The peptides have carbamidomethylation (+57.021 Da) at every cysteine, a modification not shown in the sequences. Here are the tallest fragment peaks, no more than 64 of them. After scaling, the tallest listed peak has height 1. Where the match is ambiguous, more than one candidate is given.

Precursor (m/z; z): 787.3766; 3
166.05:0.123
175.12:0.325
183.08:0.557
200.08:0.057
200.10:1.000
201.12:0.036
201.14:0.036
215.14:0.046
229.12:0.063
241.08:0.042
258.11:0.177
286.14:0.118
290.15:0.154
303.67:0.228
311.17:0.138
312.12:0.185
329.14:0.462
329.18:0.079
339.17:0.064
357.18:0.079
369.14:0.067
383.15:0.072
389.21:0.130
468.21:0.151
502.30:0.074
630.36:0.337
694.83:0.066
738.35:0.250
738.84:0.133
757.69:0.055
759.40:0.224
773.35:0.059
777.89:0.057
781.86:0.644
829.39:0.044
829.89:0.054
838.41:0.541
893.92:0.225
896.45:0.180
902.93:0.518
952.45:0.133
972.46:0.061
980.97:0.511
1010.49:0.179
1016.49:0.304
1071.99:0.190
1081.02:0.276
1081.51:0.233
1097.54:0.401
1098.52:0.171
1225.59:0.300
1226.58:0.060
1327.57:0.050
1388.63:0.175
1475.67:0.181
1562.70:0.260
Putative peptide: AREAGAELSSFQSNHEGSLVDR - probable
Mods: none
Share of listed intensity explained: 48%
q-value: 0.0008
From protein: 3-dehydroquinate dehydratase (aroQ, A0A2S8J307)
Precursor neutral mass: 2359.108 Da
Residues whose order the peaks leave open: A1-A6, F11-S18
Identified fragments:
175.12: y1
290.15: y2
389.21: y3
502.30: y4
1388.63: y12
694.83: y12 2+
1475.67: y13
738.35: y13 2+
1562.70: y14
781.86: y14 2+
838.41: y15 2+
902.93: y16 2+
972.46: b10
773.35: y14-NH3 2+
829.39: y15-H2O 2+
829.89: y15-NH3 2+
893.92: y16-H2O 2+
200.10: internal AGA
258.11: internal EAG
329.14: internal EAGA

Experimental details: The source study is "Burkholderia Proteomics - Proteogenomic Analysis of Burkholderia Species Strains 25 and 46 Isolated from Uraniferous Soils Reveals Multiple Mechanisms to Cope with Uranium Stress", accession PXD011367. The sample material stems from Burkholderia sp. H5.7(2011). Cleavage enzyme: trypsin. What were the spectra measured on? Q Exactive.